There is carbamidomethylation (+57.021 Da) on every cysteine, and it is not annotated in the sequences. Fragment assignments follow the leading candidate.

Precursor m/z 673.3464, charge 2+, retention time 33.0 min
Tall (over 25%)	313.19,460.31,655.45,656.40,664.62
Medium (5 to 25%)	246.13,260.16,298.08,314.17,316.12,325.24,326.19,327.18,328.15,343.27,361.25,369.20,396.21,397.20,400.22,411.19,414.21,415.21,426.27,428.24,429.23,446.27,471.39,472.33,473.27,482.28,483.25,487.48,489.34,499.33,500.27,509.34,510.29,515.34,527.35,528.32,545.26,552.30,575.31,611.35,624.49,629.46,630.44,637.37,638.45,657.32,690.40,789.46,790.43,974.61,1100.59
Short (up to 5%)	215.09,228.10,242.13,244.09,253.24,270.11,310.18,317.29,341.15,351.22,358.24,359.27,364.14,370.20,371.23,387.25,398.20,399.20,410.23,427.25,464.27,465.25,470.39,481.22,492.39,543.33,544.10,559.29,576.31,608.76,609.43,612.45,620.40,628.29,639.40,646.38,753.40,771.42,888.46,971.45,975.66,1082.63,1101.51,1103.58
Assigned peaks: y2 +VK 246.13, y4 +AE 446.27, y5 +E 575.31, y6 +D 690.40, y7 +V 789.46, y9 +GK 974.61, y10 +E 1103.58, b4 429.23, b6 +KV 656.40, b9 +DEA 971.45, b10 +E 1100.59, y3-NH3 358.24, y4-H2O 428.24, b4-H2O 411.19, b6-H2O 638.45, b7-H2O 753.40, a2 215.09, parent-H2O 2+ 664.62, y5 iso1 576.31, b6 iso1 657.32, y7 iso1 790.43, y9 iso1 975.66, b10 iso1 1101.51
Likeliest peptide: ELEGKVDEAEVK
Assignment confidence: near certain, 99%
Chemical formula: C57H96N14O23
Error: +0.7 ppm
Backbone bonds with an ion: 9 of 11
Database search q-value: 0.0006
Source protein: Chaperone protein DnaK (dnaK, A0A7W0BYK5)
Species: Thermaerobacillus caldiproteolyticus

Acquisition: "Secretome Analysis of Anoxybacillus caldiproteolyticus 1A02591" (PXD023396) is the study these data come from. Taxon: Thermaerobacillus caldiproteolyticus. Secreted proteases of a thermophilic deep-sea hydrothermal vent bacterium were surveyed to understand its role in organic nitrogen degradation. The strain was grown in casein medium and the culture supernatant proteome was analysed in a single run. Culture supernatant after 12 h at 55°C in casein medium; proteins precipitated with TCA/acetone, denatured in guanidine-HCl, reduced, alkylated, trypsin digested, ZipTip C18 desalted; LC-MS/MS on LTQ Orbitrap Elite. Sample conditions: strain: 1A02591; material: culture supernatant (secretome); medium: casein medium (0.3% casein, 0.2% yeast extract, artificial seawater, pH 7.5); time: 12 h growth at 55°C; extract: TCA/acetone precipitated proteins, trypsin digest; genome: JAEILW000000000. Proteins were digested with trypsin. Instrument: LTQ Orbitrap Elite; fragmentation: CID. Fragment tolerance: 0.5 m/z.